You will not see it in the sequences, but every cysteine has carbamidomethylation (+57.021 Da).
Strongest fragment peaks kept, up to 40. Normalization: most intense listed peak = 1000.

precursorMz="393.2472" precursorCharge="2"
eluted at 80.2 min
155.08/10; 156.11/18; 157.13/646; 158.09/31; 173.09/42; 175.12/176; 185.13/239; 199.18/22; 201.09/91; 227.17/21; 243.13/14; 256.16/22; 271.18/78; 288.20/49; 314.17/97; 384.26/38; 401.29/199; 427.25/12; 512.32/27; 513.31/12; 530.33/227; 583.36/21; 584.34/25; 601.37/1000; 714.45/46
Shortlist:
1. ALAELLR (tentative, 45%)
2. AIAELIR (tentative, 45%)
3. AIAELLR (doubtful, 10%)
The sequence fits with Ile and with Leu.
Measured neutral mass: 784.480 Da
Peak labels (top candidate):
155.08/10 = unknown; 156.11/18 = unknown; 157.13/646 = a2; 158.09/31 = y1-NH3; 173.09/42 = internal AE-CO; 175.12/176 = y1; 185.13/239 = b2; 199.18/22 = internal LL-CO; 201.09/91 = internal AE; 227.17/21 = internal LL; 243.13/14 = internal EL; 256.16/22 = b3; 271.18/78 = y2-NH3; 288.20/49 = y2; 314.17/97 = internal LAE; 384.26/38 = y3-NH3; 401.29/199 = y3; 427.25/12 = internal LAEL; 512.32/27 = y4-H2O; 513.31/12 = unknown; 530.33/227 = y4; 583.36/21 = y5-H2O; 584.34/25 = y5-NH3; 601.37/1000 = y5; 714.45/46 = y6

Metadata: The study covers Alteromonas macleodii and Ruegeria pomeroyi DSS-3. Experimental condition: strain: DSS-3; material: cells; medium: acetate. The peptides come from proteins digested with trypsin. Run on Orbitrap Fusion.